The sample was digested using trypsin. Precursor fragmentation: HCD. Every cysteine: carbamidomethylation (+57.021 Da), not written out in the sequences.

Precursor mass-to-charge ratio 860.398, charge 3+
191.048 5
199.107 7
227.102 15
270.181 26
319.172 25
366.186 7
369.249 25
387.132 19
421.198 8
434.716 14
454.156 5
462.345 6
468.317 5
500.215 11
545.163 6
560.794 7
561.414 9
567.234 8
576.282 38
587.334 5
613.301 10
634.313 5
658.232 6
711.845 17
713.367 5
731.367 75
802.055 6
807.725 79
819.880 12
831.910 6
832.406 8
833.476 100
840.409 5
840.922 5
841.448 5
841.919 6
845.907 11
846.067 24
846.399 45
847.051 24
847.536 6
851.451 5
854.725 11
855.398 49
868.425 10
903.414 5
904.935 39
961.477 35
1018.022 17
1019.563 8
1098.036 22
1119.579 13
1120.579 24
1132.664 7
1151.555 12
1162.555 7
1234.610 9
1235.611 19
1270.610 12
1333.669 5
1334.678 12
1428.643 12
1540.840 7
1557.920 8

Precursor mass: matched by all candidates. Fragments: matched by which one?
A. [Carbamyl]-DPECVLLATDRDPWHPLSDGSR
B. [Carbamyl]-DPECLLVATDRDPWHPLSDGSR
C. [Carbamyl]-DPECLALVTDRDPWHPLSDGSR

Choice B, [Carbamyl]-DPECLLVATDRDPWHPLSDGSR. Matching the b and y ions to the spectrum gives 16 for A, 18 for B and 16 for C.

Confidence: almost certain, 99%
Fragment annotation: internal PE-CO 199.107, internal PE 227.102, y3 319.172, y7^2+ 366.186, internal PEC 387.132, internal PWH 421.198, y8^2+ 434.716, internal PECL 500.215, b4 545.163, y10^2+ 576.282, internal PECLL 613.301, y6 634.313, y12^2+ 711.845, y7 731.367, y21^3+ 807.725, y14^2+ 819.880, y15-H2O^2+ 846.399, p-NH3^3+ 854.725, y15^2+ 855.398, y8 868.425, y16^2+ 904.935, y17^2+ 961.477, y18^2+ 1018.022, y19^2+ 1098.036, y10 1151.555, y20^2+ 1162.555, b12 1428.643